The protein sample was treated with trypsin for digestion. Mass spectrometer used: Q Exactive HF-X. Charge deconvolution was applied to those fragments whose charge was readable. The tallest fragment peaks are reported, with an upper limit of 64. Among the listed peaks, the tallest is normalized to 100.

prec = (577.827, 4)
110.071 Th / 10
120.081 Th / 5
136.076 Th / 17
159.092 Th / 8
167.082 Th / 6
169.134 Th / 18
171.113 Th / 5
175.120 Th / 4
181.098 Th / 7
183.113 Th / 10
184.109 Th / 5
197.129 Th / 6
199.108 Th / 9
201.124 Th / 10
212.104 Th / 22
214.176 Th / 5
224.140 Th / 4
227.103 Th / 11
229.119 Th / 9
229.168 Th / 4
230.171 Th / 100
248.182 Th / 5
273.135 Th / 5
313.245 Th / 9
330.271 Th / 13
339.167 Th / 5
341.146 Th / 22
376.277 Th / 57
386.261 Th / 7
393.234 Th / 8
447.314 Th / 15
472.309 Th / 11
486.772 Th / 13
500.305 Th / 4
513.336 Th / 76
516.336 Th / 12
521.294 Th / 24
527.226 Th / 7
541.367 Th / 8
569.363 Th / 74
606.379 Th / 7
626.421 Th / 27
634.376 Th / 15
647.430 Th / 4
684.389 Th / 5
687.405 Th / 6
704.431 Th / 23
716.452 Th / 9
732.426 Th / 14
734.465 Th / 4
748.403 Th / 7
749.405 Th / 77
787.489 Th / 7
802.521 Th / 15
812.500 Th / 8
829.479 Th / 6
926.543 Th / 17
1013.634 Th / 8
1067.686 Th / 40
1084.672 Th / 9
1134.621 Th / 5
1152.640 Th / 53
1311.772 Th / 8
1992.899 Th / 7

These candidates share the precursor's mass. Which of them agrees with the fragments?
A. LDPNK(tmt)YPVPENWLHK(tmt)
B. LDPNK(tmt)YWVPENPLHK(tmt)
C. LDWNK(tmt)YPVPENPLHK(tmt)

A
Matched b and y ions per candidate: 7 for A, 4 for B and 4 for C.

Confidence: near certain, 99%
Interpreted peaks: y1 +K(tmt) (376.277), y2 +H (513.336), y3 +L (626.421), y4 +W (812.500), y5 +N (926.543), y7 +PE (1152.640), b2 +LD (229.119), y7-H2O (1134.621), a2 (201.124), int(PEN) (341.146), int(PENW) (527.226), int(PNK(tmt)) (569.363), int(DPNK(tmt)) (684.389), int(PNK(tmt)Y) (732.426), int(PNK(tmt)YP) (829.479), immonium H (110.071), immonium Y (136.076), immonium W (159.092), cleaved tag (230.171)